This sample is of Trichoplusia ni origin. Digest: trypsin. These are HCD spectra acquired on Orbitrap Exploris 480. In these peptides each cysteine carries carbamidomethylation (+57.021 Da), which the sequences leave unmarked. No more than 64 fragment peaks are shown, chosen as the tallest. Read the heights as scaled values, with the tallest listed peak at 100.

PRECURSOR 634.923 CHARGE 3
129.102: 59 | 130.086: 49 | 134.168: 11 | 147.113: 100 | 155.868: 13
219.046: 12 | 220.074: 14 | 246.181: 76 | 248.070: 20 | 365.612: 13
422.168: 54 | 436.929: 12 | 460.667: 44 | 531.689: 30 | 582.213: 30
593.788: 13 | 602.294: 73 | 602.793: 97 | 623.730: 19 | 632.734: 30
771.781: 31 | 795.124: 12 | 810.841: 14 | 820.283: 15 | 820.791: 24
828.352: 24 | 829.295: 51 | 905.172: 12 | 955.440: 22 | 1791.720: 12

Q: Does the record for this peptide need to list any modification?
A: No.

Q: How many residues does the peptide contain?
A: Residue count: 15.

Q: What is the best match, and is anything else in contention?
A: SCSCRCHNTTYDDVK (prob. 0.99)

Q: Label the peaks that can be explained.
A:
147.113	y1
246.181	y2
955.440	y8
828.352	y13(2+)
248.070	b2
531.689	b8(2+)
582.213	b9(2+)
632.734	b10(2+)
771.781	b12(2+)
829.295	b13(2+)
129.102	y1-H2O
130.086	y1-NH3
623.730	b10-H2O(2+)
820.283	b13-H2O(2+)
820.791	b13-NH3(2+)
220.074	a2

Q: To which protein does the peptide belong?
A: LOW QUALITY PROTEIN: egalitarian protein homolog (LOC113502872, A0A7E5WI14), residues 787 to 801; it is shared, with other genes numbering 1.

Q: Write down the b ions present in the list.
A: b2, b8, b9, b10, b12 and b13.

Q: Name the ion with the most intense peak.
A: You are looking at y1 at m/z 147.113, which corresponds to the last residue (K), charge 1+.